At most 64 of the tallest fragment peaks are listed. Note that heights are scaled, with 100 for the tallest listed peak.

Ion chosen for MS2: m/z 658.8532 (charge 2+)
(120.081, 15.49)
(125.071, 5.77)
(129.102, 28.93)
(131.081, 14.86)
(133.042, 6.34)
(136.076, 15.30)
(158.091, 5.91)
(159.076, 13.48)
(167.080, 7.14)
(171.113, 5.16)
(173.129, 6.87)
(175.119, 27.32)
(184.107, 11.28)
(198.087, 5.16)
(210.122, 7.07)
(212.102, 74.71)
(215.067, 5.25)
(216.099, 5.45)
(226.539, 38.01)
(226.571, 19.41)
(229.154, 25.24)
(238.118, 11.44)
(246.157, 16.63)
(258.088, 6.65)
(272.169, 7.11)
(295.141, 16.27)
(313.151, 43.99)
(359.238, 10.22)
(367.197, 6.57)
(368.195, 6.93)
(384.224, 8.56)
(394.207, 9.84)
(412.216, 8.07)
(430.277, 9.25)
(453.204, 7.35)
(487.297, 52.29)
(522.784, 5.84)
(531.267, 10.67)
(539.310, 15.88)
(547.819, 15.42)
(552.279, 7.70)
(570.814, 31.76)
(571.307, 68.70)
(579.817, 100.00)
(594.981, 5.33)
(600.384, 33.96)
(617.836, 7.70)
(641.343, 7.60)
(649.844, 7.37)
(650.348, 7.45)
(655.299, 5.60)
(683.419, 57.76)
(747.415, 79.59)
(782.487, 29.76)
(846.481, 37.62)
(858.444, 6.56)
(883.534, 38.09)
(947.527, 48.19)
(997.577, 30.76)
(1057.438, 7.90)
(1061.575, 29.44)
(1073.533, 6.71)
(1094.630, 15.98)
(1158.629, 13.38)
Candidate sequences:
#1 GTPNTVM[Oxidation]LGAIAR (confidence 0.99)
Elemental formula: C55H97N17O18S
Mass error: +0.0 ppm
Matched intensity: 77%
From protein: Pyruvate synthase (CBS1_03525, A0ABX5QQZ5)
Neutral mass: 1315.692 Da
Order not fixed by the main ion series: G1-T2
Peak identities:
y(11)^2+	579.817
y(7)	747.415
int. PN	212.102
y(11)-17^2+	571.307
y(7)-64	683.419
y(5)	487.297
y(9)	947.527
int. TPN	313.151
y(9)-64	883.534
y(8)	846.481
y(6)	600.384
y(11)-18^2+	570.814
y(10)-64	997.577
y(8)-64	782.487
y(10)	1061.575
y(1)	175.119
y(2)	246.157
int. TPN-18	295.141
y(11)-64	1094.630
y(11)-64^2+	547.819
a(2)	131.081
b(2)	159.076
y(11)	1158.629
b(3)-18	238.118
int. PN-28	184.107
y(3)	359.238
y(4)	430.277
int. PNTV	412.216
b(6)-18	552.279
parent-18^2+ M+1	650.348
parent-18^2+	649.844
b(5)-18	453.204
y(1)-17	158.091
y(10)-17^2+	522.784
int. NT	216.099
int. LG	171.113
int. NT-18	198.087

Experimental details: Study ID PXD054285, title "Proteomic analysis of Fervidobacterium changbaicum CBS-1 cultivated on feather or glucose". The sample originates from Fervidobacterium changbaicum. Conditions of this sample: strain: CBS-1; genome: CP026721. The sample was digested using trypsin. These spectra were measured on Orbitrap Exploris 480.